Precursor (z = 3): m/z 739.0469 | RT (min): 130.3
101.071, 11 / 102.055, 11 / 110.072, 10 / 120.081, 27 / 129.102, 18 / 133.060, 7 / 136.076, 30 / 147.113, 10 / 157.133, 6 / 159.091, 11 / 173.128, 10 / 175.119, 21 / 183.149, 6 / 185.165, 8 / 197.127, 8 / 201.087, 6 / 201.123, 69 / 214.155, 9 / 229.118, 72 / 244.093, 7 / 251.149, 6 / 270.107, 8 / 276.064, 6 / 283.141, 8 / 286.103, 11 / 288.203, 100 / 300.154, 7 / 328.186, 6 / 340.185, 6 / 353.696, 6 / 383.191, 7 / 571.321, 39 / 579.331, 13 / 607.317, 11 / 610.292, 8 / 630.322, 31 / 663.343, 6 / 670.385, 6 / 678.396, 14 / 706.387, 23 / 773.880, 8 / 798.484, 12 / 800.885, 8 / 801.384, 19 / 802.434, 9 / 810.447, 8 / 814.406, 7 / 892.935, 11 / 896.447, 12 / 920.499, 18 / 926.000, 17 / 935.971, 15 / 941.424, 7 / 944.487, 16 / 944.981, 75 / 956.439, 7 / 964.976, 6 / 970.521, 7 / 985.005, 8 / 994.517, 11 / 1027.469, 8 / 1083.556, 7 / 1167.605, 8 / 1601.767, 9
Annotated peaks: y1 = 175.12, y2 = 288.20, y5 = 571.32, y6 = 670.39, y7 = 798.48, y9 = 970.52, y18++ = 944.49, b2 = 229.12, b3 = 328.19, y18-NH3++ = 935.97, y19-H2O++ = 985.01, b16-NH3++ = 814.41, a2 = 201.12, int(PGD) = 270.11, int(ADI) = 300.15, int(PGDI) = 383.19
Candidate peptides:
1. DIVPGDIVEVAVGDKVPADIR plus a calcium ion in place of two protons (+37.947 Da), site not determined (very low)
2. DIVPGDIVEVAVGDKVPADLR and a calcium ion in place of two protons (+37.947 Da), position not fixed by the fragments (very low)
Measured neutral mass: 2214.119 Da

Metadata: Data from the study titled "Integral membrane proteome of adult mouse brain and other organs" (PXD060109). The sample material stems from Mus musculus. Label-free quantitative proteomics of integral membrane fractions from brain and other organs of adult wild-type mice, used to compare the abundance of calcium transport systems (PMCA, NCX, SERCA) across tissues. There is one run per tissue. Experimental condition: genotype: wild type; material: skeletal muscle; extract: integral membrane fraction (carbonate-extracted); time: adult. Protein digestion was performed with trypsin.